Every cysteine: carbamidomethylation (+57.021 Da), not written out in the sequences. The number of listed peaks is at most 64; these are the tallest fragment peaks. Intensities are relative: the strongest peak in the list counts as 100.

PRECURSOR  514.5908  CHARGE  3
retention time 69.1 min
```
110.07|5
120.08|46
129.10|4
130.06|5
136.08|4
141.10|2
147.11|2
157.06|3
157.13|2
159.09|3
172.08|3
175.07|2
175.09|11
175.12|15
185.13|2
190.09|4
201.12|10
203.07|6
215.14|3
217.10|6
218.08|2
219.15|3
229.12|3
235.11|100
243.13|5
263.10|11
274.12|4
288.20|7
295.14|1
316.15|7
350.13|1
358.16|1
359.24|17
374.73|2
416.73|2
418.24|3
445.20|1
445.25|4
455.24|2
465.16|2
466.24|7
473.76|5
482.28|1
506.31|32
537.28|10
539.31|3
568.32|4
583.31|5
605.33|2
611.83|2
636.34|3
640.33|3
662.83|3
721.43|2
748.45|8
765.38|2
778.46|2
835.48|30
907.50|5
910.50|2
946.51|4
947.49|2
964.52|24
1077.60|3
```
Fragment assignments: 175.12 is y1, 288.20 is y2, 359.24 is y3, 506.31 is y4, 748.45 is y5, 374.73 is y5(2+), 835.48 is y6, 418.24 is y6(2+), 964.52 is y7, 1077.60 is y8, 539.31 is y8(2+), 640.33 is y10(2+), 263.10 is b2, 350.13 is b3, 465.16 is b4, 946.51 is y7-18, 947.49 is y7-17, 473.76 is y7-18(2+), 235.11 is a2, 157.13 is int(AL-28), 175.07 is int(SD-28), 185.13 is int(AL), 201.12 is int(DI-28), 203.07 is int(SD), 215.14 is int(IE-28), 229.12 is int(DI), 243.13 is int(IE), 316.15 is int(SDI), 358.16 is int(DIE), 445.20 is int(SDIE), 120.08 is immonium F
Best hit: DFSDIESK[+114.0429]FALR
Estimated probability: 0.99
Competing matches: -
Modifications: a diglycine remnant of ubiquitin on K8
Molecular formula: C68H104N18O23
Theoretical neutral mass: 1540.7522 Da
Intensity explained: 75%
Cleavages seen: 10 of 11
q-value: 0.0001
Protein: Lipoprotein lipase (Lpl, P11152)
Protein positions: 33-44
Species: Mus musculus
Residues the ladder does not order: D1-F2
Looks chimeric with: LGFHLPLEVAYQR/3 at m/z 514.95, with 455.24 is b4, 466.24 is y3, 537.28 is y4, 568.32 is b5, 636.34 is y5, 765.38 is y6, 778.46 is b7, 907.50 is b8

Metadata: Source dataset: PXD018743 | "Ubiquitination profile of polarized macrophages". organism=Mus musculus. Sample conditions: material: macrophages; treatment: interleukin-4; extract: K-ε-GG ubiquitin remnant peptide enrichment. Proteolytic enzyme: trypsin. Precursors were fragmented using HCD; instrument: Q Exactive.